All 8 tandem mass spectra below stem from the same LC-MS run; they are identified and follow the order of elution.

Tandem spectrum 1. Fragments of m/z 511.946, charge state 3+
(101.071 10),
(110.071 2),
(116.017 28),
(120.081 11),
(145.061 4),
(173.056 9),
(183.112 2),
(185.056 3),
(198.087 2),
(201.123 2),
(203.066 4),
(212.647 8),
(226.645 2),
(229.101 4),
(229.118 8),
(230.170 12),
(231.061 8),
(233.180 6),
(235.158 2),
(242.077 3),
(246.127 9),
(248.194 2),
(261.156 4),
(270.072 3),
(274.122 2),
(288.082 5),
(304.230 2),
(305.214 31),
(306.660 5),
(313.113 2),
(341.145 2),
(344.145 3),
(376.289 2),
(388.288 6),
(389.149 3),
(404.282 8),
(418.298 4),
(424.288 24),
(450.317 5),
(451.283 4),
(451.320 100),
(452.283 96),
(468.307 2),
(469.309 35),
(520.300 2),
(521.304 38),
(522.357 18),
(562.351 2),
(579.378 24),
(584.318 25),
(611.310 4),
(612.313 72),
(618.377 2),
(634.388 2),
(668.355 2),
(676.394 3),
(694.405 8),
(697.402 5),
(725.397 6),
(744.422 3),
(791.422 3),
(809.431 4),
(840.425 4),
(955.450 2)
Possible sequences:
1) (tmtpro)-FC(cam)LDN(deam)GAK(tmtpro) 99%
Explained peaks:
(101.071 10) = unassigned,
(110.071 2) = unassigned,
(116.017 28) = unassigned,
(120.081 11) = imm(F),
(145.061 4) = internal-N(deam)G-CO,
(173.056 9) = internal-N(deam)G,
(183.112 2) = unassigned,
(185.056 3) = unassigned,
(198.087 2) = unassigned,
(201.123 2) = internal-LD-CO,
(203.066 4) = internal-DN(deam)-CO,
(212.647 8) = unassigned,
(226.645 2) = unassigned,
(229.101 4) = unassigned,
(229.118 8) = internal-LD,
(230.170 12) = unassigned,
(231.061 8) = internal-DN(deam),
(233.180 6) = unassigned,
(235.158 2) = unassigned,
(242.077 3) = unassigned,
(246.127 9) = internal-C(cam)L-CO,
(248.194 2) = unassigned,
(261.156 4) = unassigned,
(270.072 3) = unassigned,
(274.122 2) = internal-C(cam)L,
(288.082 5) = internal-DN(deam)G,
(304.230 2) = unassigned,
(305.214 31) = cleaved tag,
(306.660 5) = unassigned,
(313.113 2) = unassigned,
(341.145 2) = unassigned,
(344.145 3) = internal-LDN(deam),
(376.289 2) = unassigned,
(388.288 6) = unassigned,
(389.149 3) = internal-C(cam)LD,
(404.282 8) = unassigned,
(418.298 4) = unassigned,
(424.288 24) = a(1)+,
(450.317 5) = unassigned,
(451.283 4) = unassigned,
(451.320 100) = y(1)+,
(452.283 96) = b(1)+,
(468.307 2) = unassigned,
(469.309 35) = unassigned,
(520.300 2) = unassigned,
(521.304 38) = unassigned,
(522.357 18) = y(2)+,
(562.351 2) = y(3)-NH3+,
(579.378 24) = y(3)+,
(584.318 25) = a(2)+,
(611.310 4) = unassigned,
(612.313 72) = b(2)+,
(618.377 2) = unassigned,
(634.388 2) = unassigned,
(668.355 2) = unassigned,
(676.394 3) = y(4)-H2O+,
(694.405 8) = y(4)+,
(697.402 5) = a(3)+,
(725.397 6) = b(3)+,
(744.422 3) = unassigned,
(791.422 3) = y(5)-H2O+,
(809.431 4) = y(5)+,
(840.425 4) = b(4)+,
(955.450 2) = b(5)+

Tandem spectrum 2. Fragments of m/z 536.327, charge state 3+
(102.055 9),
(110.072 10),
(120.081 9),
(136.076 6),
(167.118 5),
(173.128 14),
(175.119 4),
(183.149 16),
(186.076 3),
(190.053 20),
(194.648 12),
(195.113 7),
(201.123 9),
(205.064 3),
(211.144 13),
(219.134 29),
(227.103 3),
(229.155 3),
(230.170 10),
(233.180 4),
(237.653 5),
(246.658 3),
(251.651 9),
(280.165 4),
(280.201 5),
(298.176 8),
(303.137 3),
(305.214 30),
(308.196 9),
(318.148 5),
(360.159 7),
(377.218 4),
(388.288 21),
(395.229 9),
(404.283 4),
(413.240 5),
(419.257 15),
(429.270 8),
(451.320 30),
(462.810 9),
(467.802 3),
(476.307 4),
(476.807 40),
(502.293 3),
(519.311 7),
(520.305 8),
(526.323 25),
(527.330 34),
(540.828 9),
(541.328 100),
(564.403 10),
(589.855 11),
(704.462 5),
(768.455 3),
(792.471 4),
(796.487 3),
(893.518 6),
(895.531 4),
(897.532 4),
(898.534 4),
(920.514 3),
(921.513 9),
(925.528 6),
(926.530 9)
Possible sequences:
1) (tmtpro)-NTK(tmtpro)EPPLSL 99%
Explained peaks:
(102.055 9) = imm(E),
(110.072 10) = unassigned,
(120.081 9) = unassigned,
(136.076 6) = unassigned,
(167.118 5) = unassigned,
(173.128 14) = unassigned,
(175.119 4) = unassigned,
(183.149 16) = unassigned,
(186.076 3) = unassigned,
(190.053 20) = unassigned,
(194.648 12) = unassigned,
(195.113 7) = unassigned,
(201.123 9) = y(2)-H2O+,
(205.064 3) = unassigned,
(211.144 13) = unassigned,
(219.134 29) = y(2)+,
(227.103 3) = unassigned,
(229.155 3) = unassigned,
(230.170 10) = unassigned,
(233.180 4) = unassigned,
(237.653 5) = unassigned,
(246.658 3) = unassigned,
(251.651 9) = unassigned,
(280.165 4) = internal-PLS-H2O,
(280.201 5) = unassigned,
(298.176 8) = internal-PLS,
(303.137 3) = unassigned,
(305.214 30) = cleaved tag,
(308.196 9) = internal-PPL,
(318.148 5) = unassigned,
(360.159 7) = unassigned,
(377.218 4) = unassigned,
(388.288 21) = unassigned,
(395.229 9) = internal-PPLS,
(404.283 4) = unassigned,
(413.240 5) = unassigned,
(419.257 15) = b(1)+,
(429.270 8) = y(4)+,
(451.320 30) = unassigned,
(462.810 9) = unassigned,
(467.802 3) = b(3)-H2O++,
(476.307 4) = unassigned,
(476.807 40) = b(3)++,
(502.293 3) = b(2)-H2O+,
(519.311 7) = unassigned,
(520.305 8) = b(2)+,
(526.323 25) = y(5)+,
(527.330 34) = unassigned,
(540.828 9) = unassigned,
(541.328 100) = b(4)++,
(564.403 10) = unassigned,
(589.855 11) = b(5)++,
(704.462 5) = unassigned,
(768.455 3) = unassigned,
(792.471 4) = unassigned,
(796.487 3) = unassigned,
(893.518 6) = unassigned,
(895.531 4) = unassigned,
(897.532 4) = unassigned,
(898.534 4) = unassigned,
(920.514 3) = unassigned,
(921.513 9) = unassigned,
(925.528 6) = unassigned,
(926.530 9) = unassigned

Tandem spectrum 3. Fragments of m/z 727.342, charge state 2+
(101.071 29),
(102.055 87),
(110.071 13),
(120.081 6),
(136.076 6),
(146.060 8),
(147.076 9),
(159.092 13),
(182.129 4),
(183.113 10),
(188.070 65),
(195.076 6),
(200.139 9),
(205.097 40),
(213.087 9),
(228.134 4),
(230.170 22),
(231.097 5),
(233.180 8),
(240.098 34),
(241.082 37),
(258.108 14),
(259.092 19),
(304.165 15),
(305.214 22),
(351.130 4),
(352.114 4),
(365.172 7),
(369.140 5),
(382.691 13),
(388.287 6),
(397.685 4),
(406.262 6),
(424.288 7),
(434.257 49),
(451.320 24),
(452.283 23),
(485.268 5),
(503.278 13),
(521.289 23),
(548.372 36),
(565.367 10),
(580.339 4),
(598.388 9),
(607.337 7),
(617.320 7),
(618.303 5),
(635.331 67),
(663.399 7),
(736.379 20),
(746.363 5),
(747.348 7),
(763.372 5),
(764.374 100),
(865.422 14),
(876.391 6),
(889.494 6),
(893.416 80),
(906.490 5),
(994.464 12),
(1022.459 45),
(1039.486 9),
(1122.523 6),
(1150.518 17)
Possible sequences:
1) (tmtpro)-ESNEEEQVW 99%
Explained peaks:
(101.071 29) = imm(Q),
(102.055 87) = imm(E),
(110.071 13) = unassigned,
(120.081 6) = unassigned,
(136.076 6) = unassigned,
(146.060 8) = unassigned,
(147.076 9) = unassigned,
(159.092 13) = imm(W),
(182.129 4) = unassigned,
(183.113 10) = unassigned,
(188.070 65) = unassigned,
(195.076 6) = unassigned,
(200.139 9) = internal-QV-CO,
(205.097 40) = y(1)+,
(213.087 9) = unassigned,
(228.134 4) = internal-QV,
(230.170 22) = unassigned,
(231.097 5) = internal-EE-CO,
(233.180 8) = unassigned,
(240.098 34) = internal-EQ-H2O,
(241.082 37) = internal-EE-H2O,
(258.108 14) = internal-EQ,
(259.092 19) = internal-EE,
(304.165 15) = y(2)+,
(305.214 22) = cleaved tag,
(351.130 4) = unassigned,
(352.114 4) = unassigned,
(365.172 7) = unassigned,
(369.140 5) = unassigned,
(382.691 13) = unassigned,
(388.287 6) = unassigned,
(397.685 4) = unassigned,
(406.262 6) = a(1)+,
(424.288 7) = unassigned,
(434.257 49) = b(1)+,
(451.320 24) = unassigned,
(452.283 23) = unassigned,
(485.268 5) = unassigned,
(503.278 13) = b(2)-H2O+,
(521.289 23) = b(2)+,
(548.372 36) = unassigned,
(565.367 10) = unassigned,
(580.339 4) = unassigned,
(598.388 9) = unassigned,
(607.337 7) = a(3)+,
(617.320 7) = b(3)-H2O+,
(618.303 5) = b(3)-NH3+,
(635.331 67) = b(3)+,
(663.399 7) = unassigned,
(736.379 20) = a(4)+,
(746.363 5) = b(4)-H2O+,
(747.348 7) = b(4)-NH3+,
(763.372 5) = unassigned,
(764.374 100) = b(4)+,
(865.422 14) = a(5)+,
(876.391 6) = b(5)-NH3+,
(889.494 6) = unassigned,
(893.416 80) = b(5)+,
(906.490 5) = unassigned,
(994.464 12) = a(6)+,
(1022.459 45) = b(6)+,
(1039.486 9) = unassigned,
(1122.523 6) = a(7)+,
(1150.518 17) = b(7)+

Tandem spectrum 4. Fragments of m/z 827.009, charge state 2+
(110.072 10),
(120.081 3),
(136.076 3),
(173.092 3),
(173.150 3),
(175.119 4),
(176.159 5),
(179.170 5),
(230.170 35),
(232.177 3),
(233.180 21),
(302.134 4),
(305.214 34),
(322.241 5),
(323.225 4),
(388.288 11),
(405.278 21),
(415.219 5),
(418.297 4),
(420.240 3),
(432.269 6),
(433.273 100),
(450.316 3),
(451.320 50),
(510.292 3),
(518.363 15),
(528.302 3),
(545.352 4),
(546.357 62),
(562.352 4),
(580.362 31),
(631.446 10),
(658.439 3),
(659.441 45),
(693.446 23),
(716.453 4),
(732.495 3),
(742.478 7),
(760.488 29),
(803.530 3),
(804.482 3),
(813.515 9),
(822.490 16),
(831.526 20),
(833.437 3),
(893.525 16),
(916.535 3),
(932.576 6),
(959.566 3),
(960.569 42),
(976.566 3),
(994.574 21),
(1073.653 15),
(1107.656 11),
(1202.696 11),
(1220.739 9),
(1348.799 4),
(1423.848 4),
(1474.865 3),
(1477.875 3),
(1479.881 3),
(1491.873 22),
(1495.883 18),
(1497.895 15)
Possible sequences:
1) (tmtpro)-QLLTAEIEK(tmtpro) 99%
Explained peaks:
(110.072 10) = unassigned,
(120.081 3) = unassigned,
(136.076 3) = unassigned,
(173.092 3) = internal-TA,
(173.150 3) = unassigned,
(175.119 4) = unassigned,
(176.159 5) = unassigned,
(179.170 5) = unassigned,
(230.170 35) = unassigned,
(232.177 3) = unassigned,
(233.180 21) = unassigned,
(302.134 4) = internal-TAE,
(305.214 34) = cleaved tag,
(322.241 5) = unassigned,
(323.225 4) = unassigned,
(388.288 11) = unassigned,
(405.278 21) = a(1)+,
(415.219 5) = internal-LTAE,
(418.297 4) = unassigned,
(420.240 3) = unassigned,
(432.269 6) = unassigned,
(433.273 100) = b(1)+,
(450.316 3) = unassigned,
(451.320 50) = y(1)+,
(510.292 3) = unassigned,
(518.363 15) = a(2)+,
(528.302 3) = unassigned,
(545.352 4) = unassigned,
(546.357 62) = b(2)+,
(562.352 4) = y(2)-H2O+,
(580.362 31) = y(2)+,
(631.446 10) = a(3)+,
(658.439 3) = unassigned,
(659.441 45) = b(3)+,
(693.446 23) = y(3)+,
(716.453 4) = unassigned,
(732.495 3) = a(4)+,
(742.478 7) = b(4)-H2O+,
(760.488 29) = b(4)+,
(803.530 3) = a(5)+,
(804.482 3) = y(4)-H2O+,
(813.515 9) = b(5)-H2O+,
(822.490 16) = y(4)+,
(831.526 20) = b(5)+,
(833.437 3) = unassigned,
(893.525 16) = y(5)+,
(916.535 3) = unassigned,
(932.576 6) = a(6)+,
(959.566 3) = unassigned,
(960.569 42) = b(6)+,
(976.566 3) = y(6)-H2O+,
(994.574 21) = y(6)+,
(1073.653 15) = b(7)+,
(1107.656 11) = y(7)+,
(1202.696 11) = b(8)+,
(1220.739 9) = y(8)+,
(1348.799 4) = unassigned,
(1423.848 4) = unassigned,
(1474.865 3) = unassigned,
(1477.875 3) = unassigned,
(1479.881 3) = unassigned,
(1491.873 22) = unassigned,
(1495.883 18) = unassigned,
(1497.895 15) = unassigned

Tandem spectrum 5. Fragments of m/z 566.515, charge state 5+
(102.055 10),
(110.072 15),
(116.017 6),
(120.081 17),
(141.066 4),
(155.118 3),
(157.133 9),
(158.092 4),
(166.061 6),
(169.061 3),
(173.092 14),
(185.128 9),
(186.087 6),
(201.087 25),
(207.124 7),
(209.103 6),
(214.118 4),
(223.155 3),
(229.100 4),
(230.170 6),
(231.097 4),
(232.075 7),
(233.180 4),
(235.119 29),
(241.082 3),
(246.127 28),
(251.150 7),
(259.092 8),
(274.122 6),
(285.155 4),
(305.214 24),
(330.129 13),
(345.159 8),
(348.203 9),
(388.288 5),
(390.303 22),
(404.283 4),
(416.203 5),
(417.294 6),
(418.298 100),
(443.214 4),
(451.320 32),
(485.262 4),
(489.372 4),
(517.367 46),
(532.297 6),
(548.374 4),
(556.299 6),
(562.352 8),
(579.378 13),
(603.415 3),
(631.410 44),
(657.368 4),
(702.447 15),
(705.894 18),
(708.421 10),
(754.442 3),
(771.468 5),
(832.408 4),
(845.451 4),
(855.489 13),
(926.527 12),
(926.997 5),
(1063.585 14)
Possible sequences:
1) (tmtpro)-LVNAC(cam)LAEELPHIHAFEQK(tmtpro) at M+1 99%
Explained peaks:
(102.055 10) = imm(E),
(110.072 15) = imm(H),
(116.017 6) = unassigned,
(120.081 17) = imm(F),
(141.066 4) = unassigned,
(155.118 3) = unassigned,
(157.133 9) = internal-LA-CO,
(158.092 4) = internal-NA-CO,
(166.061 6) = unassigned,
(169.061 3) = unassigned,
(173.092 14) = internal-AE-CO,
(185.128 9) = internal-LA,
(186.087 6) = internal-NA,
(201.087 25) = internal-AE,
(207.124 7) = internal-PH-CO,
(209.103 6) = internal-HA,
(214.118 4) = internal-VN,
(223.155 3) = internal-HI-CO,
(229.100 4) = unassigned,
(230.170 6) = unassigned,
(231.097 4) = internal-EE-CO,
(232.075 7) = internal-AC(cam),
(233.180 4) = unassigned,
(235.119 29) = internal-PH,
(241.082 3) = internal-EE-H2O,
(246.127 28) = internal-C(cam)L-CO,
(251.150 7) = internal-HI,
(259.092 8) = internal-EE,
(274.122 6) = internal-C(cam)L,
(285.155 4) = internal-VNA,
(305.214 24) = cleaved tag,
(330.129 13) = internal-AEE,
(345.159 8) = internal-AC(cam)L,
(348.203 9) = internal-LPH,
(388.288 5) = unassigned,
(390.303 22) = a(1)+,
(404.283 4) = unassigned,
(416.203 5) = unassigned,
(417.294 6) = unassigned,
(418.298 100) = b(1)+,
(443.214 4) = internal-LAEE,
(451.320 32) = y(1)+,
(485.262 4) = internal-PHIH,
(489.372 4) = a(2)+,
(517.367 46) = b(2)+,
(532.297 6) = y(6)++,
(548.374 4) = unassigned,
(556.299 6) = internal-PHIHA,
(562.352 8) = y(2)-NH3+,
(579.378 13) = y(2)+,
(603.415 3) = a(3)+,
(631.410 44) = b(3)+,
(657.368 4) = y(8)++,
(702.447 15) = b(4)+,
(705.894 18) = y(9)++,
(708.421 10) = y(3)+,
(754.442 3) = unassigned,
(771.468 5) = unassigned,
(832.408 4) = unassigned,
(845.451 4) = b(5)-NH3+,
(855.489 13) = y(4)+,
(926.527 12) = y(5)+,
(926.997 5) = y(13)++,
(1063.585 14) = y(6)+

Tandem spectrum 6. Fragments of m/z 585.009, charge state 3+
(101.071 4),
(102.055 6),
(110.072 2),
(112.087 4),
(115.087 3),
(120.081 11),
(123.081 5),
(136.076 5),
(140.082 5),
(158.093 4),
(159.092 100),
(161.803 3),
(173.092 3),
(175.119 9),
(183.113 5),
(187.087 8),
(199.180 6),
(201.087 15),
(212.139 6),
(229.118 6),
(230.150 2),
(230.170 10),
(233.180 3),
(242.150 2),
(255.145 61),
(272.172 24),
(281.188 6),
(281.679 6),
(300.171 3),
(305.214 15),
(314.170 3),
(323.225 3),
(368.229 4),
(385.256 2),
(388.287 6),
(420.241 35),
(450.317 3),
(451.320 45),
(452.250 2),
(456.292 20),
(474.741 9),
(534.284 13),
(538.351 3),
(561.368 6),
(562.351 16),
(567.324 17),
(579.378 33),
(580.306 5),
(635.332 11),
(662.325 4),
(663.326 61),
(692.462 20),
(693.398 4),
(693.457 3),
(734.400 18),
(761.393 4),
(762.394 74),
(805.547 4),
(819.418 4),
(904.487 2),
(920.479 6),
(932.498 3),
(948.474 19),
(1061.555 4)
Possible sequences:
1) (tmtpro)-N(deam)NEVWLIQK(tmtpro) 98%
Explained peaks:
(101.071 4) = imm(Q),
(102.055 6) = imm(E),
(110.072 2) = unassigned,
(112.087 4) = unassigned,
(115.087 3) = unassigned,
(120.081 11) = unassigned,
(123.081 5) = unassigned,
(136.076 5) = unassigned,
(140.082 5) = unassigned,
(158.093 4) = unassigned,
(159.092 100) = imm(W),
(161.803 3) = unassigned,
(173.092 3) = unassigned,
(175.119 9) = unassigned,
(183.113 5) = unassigned,
(187.087 8) = unassigned,
(199.180 6) = unassigned,
(201.087 15) = unassigned,
(212.139 6) = unassigned,
(229.118 6) = internal-EV,
(230.150 2) = unassigned,
(230.170 10) = unassigned,
(233.180 3) = unassigned,
(242.150 2) = internal-IQ,
(255.145 61) = unassigned,
(272.172 24) = unassigned,
(281.188 6) = unassigned,
(281.679 6) = y(2)-NH3++,
(300.171 3) = internal-WL,
(305.214 15) = cleaved tag,
(314.170 3) = unassigned,
(323.225 3) = unassigned,
(368.229 4) = unassigned,
(385.256 2) = unassigned,
(388.287 6) = unassigned,
(420.241 35) = b(1)+,
(450.317 3) = unassigned,
(451.320 45) = y(1)+,
(452.250 2) = unassigned,
(456.292 20) = unassigned,
(474.741 9) = unassigned,
(534.284 13) = b(2)+,
(538.351 3) = unassigned,
(561.368 6) = y(2)-H2O+,
(562.351 16) = y(2)-NH3+,
(567.324 17) = unassigned,
(579.378 33) = y(2)+,
(580.306 5) = unassigned,
(635.332 11) = a(3)+,
(662.325 4) = unassigned,
(663.326 61) = b(3)+,
(692.462 20) = y(3)+,
(693.398 4) = unassigned,
(693.457 3) = unassigned,
(734.400 18) = a(4)+,
(761.393 4) = unassigned,
(762.394 74) = b(4)+,
(805.547 4) = y(4)+,
(819.418 4) = unassigned,
(904.487 2) = unassigned,
(920.479 6) = a(5)+,
(932.498 3) = unassigned,
(948.474 19) = b(5)+,
(1061.555 4) = b(6)+

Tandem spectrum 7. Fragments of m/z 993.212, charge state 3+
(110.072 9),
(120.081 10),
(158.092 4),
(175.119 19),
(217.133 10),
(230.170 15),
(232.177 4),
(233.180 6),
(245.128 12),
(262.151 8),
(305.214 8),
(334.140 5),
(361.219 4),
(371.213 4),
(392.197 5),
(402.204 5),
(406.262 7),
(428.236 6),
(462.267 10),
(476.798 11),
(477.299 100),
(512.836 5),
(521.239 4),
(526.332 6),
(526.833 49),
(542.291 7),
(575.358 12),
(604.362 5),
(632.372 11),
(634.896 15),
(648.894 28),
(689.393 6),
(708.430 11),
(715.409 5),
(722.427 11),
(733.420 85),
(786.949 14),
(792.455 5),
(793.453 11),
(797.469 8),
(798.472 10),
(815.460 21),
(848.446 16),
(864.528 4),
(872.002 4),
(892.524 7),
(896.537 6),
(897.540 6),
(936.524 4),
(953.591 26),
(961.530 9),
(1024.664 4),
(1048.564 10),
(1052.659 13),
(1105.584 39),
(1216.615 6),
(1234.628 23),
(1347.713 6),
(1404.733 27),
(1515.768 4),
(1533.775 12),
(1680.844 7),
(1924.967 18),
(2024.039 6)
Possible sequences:
1) (tmtpro)-TK(tmtpro)DVPFFEGLEGSIDTGITVSR at M+1 99%
Explained peaks:
(110.072 9) = unassigned,
(120.081 10) = imm(F),
(158.092 4) = y(1)-NH3+,
(175.119 19) = y(1)+,
(217.133 10) = unassigned,
(230.170 15) = unassigned,
(232.177 4) = unassigned,
(233.180 6) = unassigned,
(245.128 12) = y(2)-NH3+,
(262.151 8) = y(2)+,
(305.214 8) = cleaved tag,
(334.140 5) = internal-FEG,
(361.219 4) = y(3)+,
(371.213 4) = unassigned,
(392.197 5) = internal-PFF,
(402.204 5) = unassigned,
(406.262 7) = b(1)+,
(428.236 6) = unassigned,
(462.267 10) = y(4)+,
(476.798 11) = unassigned,
(477.299 100) = b(3)++,
(512.836 5) = unassigned,
(521.239 4) = internal-PFFE,
(526.332 6) = unassigned,
(526.833 49) = b(4)++,
(542.291 7) = unassigned,
(575.358 12) = unassigned,
(604.362 5) = unassigned,
(632.372 11) = y(6)+,
(634.896 15) = unassigned,
(648.894 28) = b(6)++,
(689.393 6) = unassigned,
(708.430 11) = unassigned,
(715.409 5) = y(7)-H2O+,
(722.427 11) = b(7)++,
(733.420 85) = y(7)+,
(786.949 14) = b(8)++,
(792.455 5) = unassigned,
(793.453 11) = unassigned,
(797.469 8) = unassigned,
(798.472 10) = unassigned,
(815.460 21) = b(9)++,
(848.446 16) = y(8)+,
(864.528 4) = unassigned,
(872.002 4) = b(10)++,
(892.524 7) = unassigned,
(896.537 6) = unassigned,
(897.540 6) = unassigned,
(936.524 4) = b(11)++,
(953.591 26) = b(3)+,
(961.530 9) = y(9)+,
(1024.664 4) = a(4)+,
(1048.564 10) = y(10)+,
(1052.659 13) = b(4)+,
(1105.584 39) = y(11)+,
(1216.615 6) = y(12)-H2O+,
(1234.628 23) = y(12)+,
(1347.713 6) = y(13)+,
(1404.733 27) = y(14)+,
(1515.768 4) = y(15)-H2O+,
(1533.775 12) = y(15)+,
(1680.844 7) = y(16)+,
(1924.967 18) = y(18)+,
(2024.039 6) = y(19)+

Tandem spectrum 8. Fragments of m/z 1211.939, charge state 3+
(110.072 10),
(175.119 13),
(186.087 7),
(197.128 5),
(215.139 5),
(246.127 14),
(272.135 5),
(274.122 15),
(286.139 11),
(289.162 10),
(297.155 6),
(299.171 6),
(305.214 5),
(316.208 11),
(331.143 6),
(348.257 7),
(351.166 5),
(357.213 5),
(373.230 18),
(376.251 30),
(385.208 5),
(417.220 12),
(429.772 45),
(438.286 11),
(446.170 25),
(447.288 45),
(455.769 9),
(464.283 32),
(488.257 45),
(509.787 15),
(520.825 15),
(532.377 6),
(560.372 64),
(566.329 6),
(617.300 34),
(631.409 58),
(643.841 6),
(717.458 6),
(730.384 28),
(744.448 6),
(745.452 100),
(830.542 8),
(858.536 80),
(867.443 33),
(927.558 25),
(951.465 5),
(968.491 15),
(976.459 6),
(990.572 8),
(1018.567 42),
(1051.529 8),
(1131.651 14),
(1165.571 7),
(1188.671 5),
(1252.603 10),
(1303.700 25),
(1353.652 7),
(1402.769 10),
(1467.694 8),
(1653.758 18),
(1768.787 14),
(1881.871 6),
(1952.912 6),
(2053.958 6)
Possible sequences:
1) (tmtpro)-AALANLC(cam)IGDVITAIDGENTSNM(ox)THLEAQNR at M+1 99%
Explained peaks:
(110.072 10) = imm(H),
(175.119 13) = y(1)+,
(186.087 7) = internal-AN,
(197.128 5) = internal-IT-H2O,
(215.139 5) = internal-IT,
(246.127 14) = internal-LC(cam)-CO,
(272.135 5) = y(2)-NH3+,
(274.122 15) = internal-LC(cam),
(286.139 11) = internal-IGD,
(289.162 10) = y(2)+,
(297.155 6) = unassigned,
(299.171 6) = internal-LAN,
(305.214 5) = cleaved tag,
(316.208 11) = unassigned,
(331.143 6) = internal-C(cam)IG,
(348.257 7) = a(1)+,
(351.166 5) = unassigned,
(357.213 5) = unassigned,
(373.230 18) = unassigned,
(376.251 30) = b(1)+,
(385.208 5) = internal-IGDV,
(417.220 12) = y(3)+,
(429.772 45) = unassigned,
(438.286 11) = unassigned,
(446.170 25) = internal-C(cam)IGD,
(447.288 45) = b(2)+,
(455.769 9) = unassigned,
(464.283 32) = unassigned,
(488.257 45) = y(4)+,
(509.787 15) = unassigned,
(520.825 15) = unassigned,
(532.377 6) = a(3)+,
(560.372 64) = b(3)+,
(566.329 6) = unassigned,
(617.300 34) = y(5)+,
(631.409 58) = b(4)+,
(643.841 6) = unassigned,
(717.458 6) = a(5)+,
(730.384 28) = y(6)+,
(744.448 6) = unassigned,
(745.452 100) = b(5)+,
(830.542 8) = a(6)+,
(858.536 80) = b(6)+,
(867.443 33) = y(7)+,
(927.558 25) = unassigned,
(951.465 5) = y(8)-NH3+,
(968.491 15) = y(8)+,
(976.459 6) = unassigned,
(990.572 8) = a(7)+,
(1018.567 42) = b(7)+,
(1051.529 8) = y(9)-CH4SO+,
(1131.651 14) = b(8)+,
(1165.571 7) = y(10)-CH4SO+,
(1188.671 5) = b(9)+,
(1252.603 10) = y(11)-CH4SO+,
(1303.700 25) = b(10)+,
(1353.652 7) = y(12)-CH4SO+,
(1402.769 10) = b(11)+,
(1467.694 8) = y(13)-CH4SO+,
(1653.758 18) = y(15)-CH4SO+,
(1768.787 14) = y(16)-CH4SO+,
(1881.871 6) = y(17)-CH4SO+,
(1952.912 6) = y(18)-CH4SO+,
(2053.958 6) = y(19)-CH4SO+

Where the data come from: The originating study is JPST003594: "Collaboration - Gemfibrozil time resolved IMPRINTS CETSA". Sample organism: Homo sapiens. The sample: strain: PC3; fraction: 12. The peptides come from proteins digested with trypsin. Mass spectrometer Q Exactive, fragmentation HCD.